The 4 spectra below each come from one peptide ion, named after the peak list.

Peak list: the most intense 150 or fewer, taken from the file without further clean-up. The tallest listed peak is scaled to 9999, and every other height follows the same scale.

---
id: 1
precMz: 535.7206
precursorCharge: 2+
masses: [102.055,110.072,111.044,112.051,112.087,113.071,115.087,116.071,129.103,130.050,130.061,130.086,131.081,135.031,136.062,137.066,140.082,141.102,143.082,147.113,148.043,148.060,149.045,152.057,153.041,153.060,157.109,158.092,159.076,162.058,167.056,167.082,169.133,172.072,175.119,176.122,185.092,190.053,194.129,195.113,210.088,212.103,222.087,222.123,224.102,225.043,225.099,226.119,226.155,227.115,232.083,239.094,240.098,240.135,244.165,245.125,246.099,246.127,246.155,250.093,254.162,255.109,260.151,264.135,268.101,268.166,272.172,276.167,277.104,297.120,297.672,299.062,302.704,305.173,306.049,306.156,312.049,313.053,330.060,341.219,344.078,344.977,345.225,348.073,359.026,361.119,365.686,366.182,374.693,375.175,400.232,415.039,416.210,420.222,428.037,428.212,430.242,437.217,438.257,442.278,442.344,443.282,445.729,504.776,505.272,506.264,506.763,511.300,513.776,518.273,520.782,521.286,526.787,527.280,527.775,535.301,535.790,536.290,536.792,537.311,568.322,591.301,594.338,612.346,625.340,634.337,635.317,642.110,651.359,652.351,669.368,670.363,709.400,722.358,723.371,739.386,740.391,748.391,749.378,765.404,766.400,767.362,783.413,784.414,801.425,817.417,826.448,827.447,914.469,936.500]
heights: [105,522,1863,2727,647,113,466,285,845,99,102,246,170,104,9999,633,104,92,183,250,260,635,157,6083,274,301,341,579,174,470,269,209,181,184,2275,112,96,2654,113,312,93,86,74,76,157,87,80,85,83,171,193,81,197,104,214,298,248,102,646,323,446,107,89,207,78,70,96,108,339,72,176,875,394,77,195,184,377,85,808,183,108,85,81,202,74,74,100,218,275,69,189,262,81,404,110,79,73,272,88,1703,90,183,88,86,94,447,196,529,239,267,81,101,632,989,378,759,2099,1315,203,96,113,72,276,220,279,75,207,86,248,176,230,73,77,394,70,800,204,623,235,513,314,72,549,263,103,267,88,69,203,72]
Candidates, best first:
#1 [Acetyl]-M[Oxidation]NGTS[Phospho]PVAR (confidence 95%)
Mods: acetylation on the N-terminus, oxidation on M1 and phosphorylation on S5 | Calculated monoisotopic mass: 1069.4264 Da | Precursor mass error: +0.3 ppm | Bond coverage: 6 of 8 | Taxon: Neurospora crassa
Fragment annotation: Imm-R-17 = 112.087 | y1-18 = 157.109 | y1-17 = 158.092 | a1 = 162.058 | y1 = 175.119 | y1 iso1 = 176.122 | b1 = 190.053 | b2-64 = 240.098 | y2 = 246.155 | b3-64 = 297.120 | y3 = 345.225 | b3 = 361.119 | y7-18(2+) = 375.175 | y4 = 442.278 | y4 iso1 = 443.282 | y5-98 = 511.300 | y6-98 = 612.346 | y7-98 = 669.368 | y8-98 = 783.413 | y8-98 iso1 = 784.414

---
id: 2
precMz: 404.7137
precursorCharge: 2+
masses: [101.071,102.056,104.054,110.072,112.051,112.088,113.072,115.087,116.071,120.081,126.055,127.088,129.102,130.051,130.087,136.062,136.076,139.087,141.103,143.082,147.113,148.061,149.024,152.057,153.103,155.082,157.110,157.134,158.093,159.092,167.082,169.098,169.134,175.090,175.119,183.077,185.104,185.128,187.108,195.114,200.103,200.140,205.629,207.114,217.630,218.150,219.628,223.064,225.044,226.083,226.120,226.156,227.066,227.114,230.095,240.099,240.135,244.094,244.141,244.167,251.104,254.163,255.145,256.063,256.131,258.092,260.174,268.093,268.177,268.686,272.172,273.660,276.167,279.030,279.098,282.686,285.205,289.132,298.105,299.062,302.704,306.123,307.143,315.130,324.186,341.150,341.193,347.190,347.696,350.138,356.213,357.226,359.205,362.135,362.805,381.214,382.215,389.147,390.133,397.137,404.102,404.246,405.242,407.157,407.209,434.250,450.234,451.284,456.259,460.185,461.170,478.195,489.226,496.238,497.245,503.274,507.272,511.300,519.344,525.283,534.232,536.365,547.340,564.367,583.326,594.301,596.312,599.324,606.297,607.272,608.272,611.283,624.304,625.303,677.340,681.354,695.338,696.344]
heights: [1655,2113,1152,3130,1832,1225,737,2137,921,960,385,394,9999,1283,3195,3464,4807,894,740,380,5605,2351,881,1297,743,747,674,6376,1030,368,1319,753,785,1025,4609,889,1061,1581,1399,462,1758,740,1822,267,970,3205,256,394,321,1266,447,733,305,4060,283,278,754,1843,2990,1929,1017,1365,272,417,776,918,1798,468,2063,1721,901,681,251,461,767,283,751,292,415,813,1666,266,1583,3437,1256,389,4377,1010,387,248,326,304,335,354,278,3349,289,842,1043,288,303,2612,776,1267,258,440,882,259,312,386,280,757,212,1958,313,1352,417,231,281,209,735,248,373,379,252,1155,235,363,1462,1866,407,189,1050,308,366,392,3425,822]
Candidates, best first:
#1 LAQDYAK (confidence 99%)
Mods: none | Calculated monoisotopic mass: 807.4127 Da | Precursor mass error: +0.2 ppm | Bond coverage: 6 of 6 | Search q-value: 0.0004 | Taxon: Neurospora crassa
Fragment annotation: Imm-Q = 101.071 | y1-18 = 129.102 | y1-17 = 130.087 | Imm-Y = 136.076 | y1 = 147.113 | a2 = 157.134 | b2 = 185.128 | y2-18 = 200.140 | y2 = 218.150 | internal AQD = 315.130 | internal DYA = 350.138 | y3 = 381.214 | y3 iso1 = 382.215 | internal QDY = 407.157 | internal AQDY = 478.195 | y4 = 496.238 | y4 iso1 = 497.245 | y5-17 = 607.272 | y5-17 iso1 = 608.272 | y5 = 624.304 | y5 iso1 = 625.303 | y6 = 695.338 | y6 iso1 = 696.344

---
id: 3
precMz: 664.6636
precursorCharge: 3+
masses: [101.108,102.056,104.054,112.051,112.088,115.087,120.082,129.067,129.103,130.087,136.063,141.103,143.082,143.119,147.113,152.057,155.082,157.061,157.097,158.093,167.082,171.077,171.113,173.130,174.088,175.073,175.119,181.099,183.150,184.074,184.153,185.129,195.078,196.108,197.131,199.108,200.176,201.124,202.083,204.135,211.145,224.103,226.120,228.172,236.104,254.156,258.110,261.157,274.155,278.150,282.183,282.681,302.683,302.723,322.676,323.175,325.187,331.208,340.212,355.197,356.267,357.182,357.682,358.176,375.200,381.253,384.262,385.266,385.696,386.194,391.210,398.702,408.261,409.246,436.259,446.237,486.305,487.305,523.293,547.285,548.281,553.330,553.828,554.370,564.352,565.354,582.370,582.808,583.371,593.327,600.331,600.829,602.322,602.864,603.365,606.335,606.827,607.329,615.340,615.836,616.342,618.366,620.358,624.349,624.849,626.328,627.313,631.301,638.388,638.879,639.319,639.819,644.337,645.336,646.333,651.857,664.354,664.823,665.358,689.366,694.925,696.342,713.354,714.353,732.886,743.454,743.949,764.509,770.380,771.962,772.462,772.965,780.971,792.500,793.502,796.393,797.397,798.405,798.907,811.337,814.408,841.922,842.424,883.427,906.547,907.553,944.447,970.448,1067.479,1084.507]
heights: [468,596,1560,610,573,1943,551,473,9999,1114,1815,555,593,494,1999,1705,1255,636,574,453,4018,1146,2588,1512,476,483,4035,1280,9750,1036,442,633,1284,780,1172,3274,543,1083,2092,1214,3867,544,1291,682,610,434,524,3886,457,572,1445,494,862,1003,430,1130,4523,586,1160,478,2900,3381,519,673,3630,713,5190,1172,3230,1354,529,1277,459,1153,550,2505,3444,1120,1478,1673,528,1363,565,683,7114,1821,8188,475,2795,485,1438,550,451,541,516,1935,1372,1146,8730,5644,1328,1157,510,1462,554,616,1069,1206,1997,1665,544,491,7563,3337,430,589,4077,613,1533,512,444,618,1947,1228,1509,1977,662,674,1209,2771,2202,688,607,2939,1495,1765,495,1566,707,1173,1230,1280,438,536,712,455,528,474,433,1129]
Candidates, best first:
#1 KVGVPTPINSSTS[Phospho]PTANGGK (confidence 98%)
Mods: phosphorylation on S13 | Calculated monoisotopic mass: 1990.9725 Da | Precursor mass error: -1.8 ppm | Bond coverage: 13 of 19 | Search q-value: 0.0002 | Taxon: Neurospora crassa
Fragment annotation: a1 = 101.108 | y1-18 = 129.103 | y1-17 = 130.087 | y1 = 147.113 | a2 = 200.176 | y2 = 204.135 | b2-17 = 211.145 | b2 = 228.172 | y3 = 261.157 | b6-18(2+) = 282.681 | y7(2+) = 322.676 | internal PIN = 325.187 | b7-18(2+) = 331.208 | b7(2+) = 340.212 | internal GVPT = 355.197 | a4 = 356.267 | y8-98(2+) = 357.182 | y8-98(2+) iso1 = 357.682 | y4-17 = 358.176 | y4 = 375.200 | b4 = 384.262 | b4 iso1 = 385.266 | internal PTPI = 409.246 | y5 = 446.237 | internal PTPIN = 523.293 | y6 = 547.285 | b6-18 = 564.352 | b6-18 iso1 = 565.354 | y7-18 = 626.328 | y7-17 = 627.313 | y7 = 644.337 | y7 iso1 = 645.336 | y8-98 = 713.354 | y8-98 iso1 = 714.353 | a8 = 764.509 | b8 = 792.500 | b8 iso1 = 793.502 | y8 = 811.337 | y9-98 = 814.408 | b9 = 906.547 | b9 iso1 = 907.553

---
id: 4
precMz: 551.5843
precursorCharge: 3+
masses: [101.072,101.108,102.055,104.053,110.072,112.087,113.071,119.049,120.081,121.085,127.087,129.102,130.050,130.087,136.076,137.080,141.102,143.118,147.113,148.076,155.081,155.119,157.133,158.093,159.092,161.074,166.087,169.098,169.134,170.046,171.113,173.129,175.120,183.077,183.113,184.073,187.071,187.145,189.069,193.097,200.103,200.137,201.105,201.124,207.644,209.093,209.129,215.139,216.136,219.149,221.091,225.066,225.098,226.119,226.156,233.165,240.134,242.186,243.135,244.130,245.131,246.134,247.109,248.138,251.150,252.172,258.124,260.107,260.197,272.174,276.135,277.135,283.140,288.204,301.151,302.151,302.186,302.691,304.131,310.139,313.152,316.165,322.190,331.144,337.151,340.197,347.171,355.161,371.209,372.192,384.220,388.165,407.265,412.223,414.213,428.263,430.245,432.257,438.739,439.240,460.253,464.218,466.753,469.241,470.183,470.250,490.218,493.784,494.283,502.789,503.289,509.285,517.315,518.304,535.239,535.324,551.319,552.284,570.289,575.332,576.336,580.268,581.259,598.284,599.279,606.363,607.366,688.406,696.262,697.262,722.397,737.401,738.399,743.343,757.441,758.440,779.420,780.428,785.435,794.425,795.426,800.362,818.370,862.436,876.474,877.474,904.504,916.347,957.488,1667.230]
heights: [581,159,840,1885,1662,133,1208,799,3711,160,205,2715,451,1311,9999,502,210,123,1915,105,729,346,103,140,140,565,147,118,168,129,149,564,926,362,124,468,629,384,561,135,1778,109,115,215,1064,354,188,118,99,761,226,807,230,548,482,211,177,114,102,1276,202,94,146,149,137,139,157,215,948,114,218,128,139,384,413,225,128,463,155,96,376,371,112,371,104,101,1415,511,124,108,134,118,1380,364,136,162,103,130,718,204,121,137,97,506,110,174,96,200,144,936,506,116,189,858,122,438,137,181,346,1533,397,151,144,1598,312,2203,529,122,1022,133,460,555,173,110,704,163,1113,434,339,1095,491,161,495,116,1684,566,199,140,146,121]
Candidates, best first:
#1 KDS[Phospho]VGEYGMAQFLK (confidence 99%)
Mods: phosphorylation on S3 | Calculated monoisotopic mass: 1651.7317 Da | Precursor mass error: -0.4 ppm | Bond coverage: 9 of 13 | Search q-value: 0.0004 | Taxon: Neurospora crassa
Fragment annotation: Imm-Q = 101.072 | a1 = 101.108 | Imm-E = 102.055 | Imm-M = 104.053 | Imm-F = 120.081 | Imm-F iso1 = 121.085 | y1-18 = 129.102 | y1-17 = 130.087 | Imm-Y = 136.076 | Imm-Y iso1 = 137.080 | y1 = 147.113 | internal GM-28 = 161.074 | internal GE = 187.071 | internal GM = 189.069 | internal YG-28 = 193.097 | internal AQ = 200.103 | internal AQ iso1 = 201.105 | a2 = 216.136 | internal YG = 221.091 | b2-18 = 226.119 | y2-18 = 242.186 | b2 = 244.130 | b2 iso1 = 245.131 | internal QF-28 = 248.138 | internal GMA = 260.107 | y2 = 260.197 | internal QF = 276.135 | b3-98 = 313.152 | internal MAQ = 331.144 | internal AQF = 347.171 | internal GMAQ = 388.165 | y3 = 407.265 | b4-98 = 412.223 | internal AQFL = 460.253 | b5-98 = 469.241 | y4-18 = 517.315 | y4 = 535.324 | b6-98 = 598.284 | y5 = 606.363 | y5 iso1 = 607.366 | b6 = 696.262 | b6 iso1 = 697.262 | y6 = 737.401 | y6 iso1 = 738.399 | y7 = 794.425 | y7 iso1 = 795.426 | b8-98 = 818.370 | b8 = 916.347 | y8 = 957.488

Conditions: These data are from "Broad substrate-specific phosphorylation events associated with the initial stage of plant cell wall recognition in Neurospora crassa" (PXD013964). The sample under study is from Neurospora crassa. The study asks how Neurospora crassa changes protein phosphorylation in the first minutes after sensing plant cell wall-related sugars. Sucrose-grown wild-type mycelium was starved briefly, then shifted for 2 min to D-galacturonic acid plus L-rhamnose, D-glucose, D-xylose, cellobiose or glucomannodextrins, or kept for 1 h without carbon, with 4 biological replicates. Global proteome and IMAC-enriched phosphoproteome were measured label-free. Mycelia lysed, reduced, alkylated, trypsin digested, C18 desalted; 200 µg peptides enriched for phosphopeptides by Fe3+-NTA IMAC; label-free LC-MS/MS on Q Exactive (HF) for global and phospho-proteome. Proteins were digested with trypsin.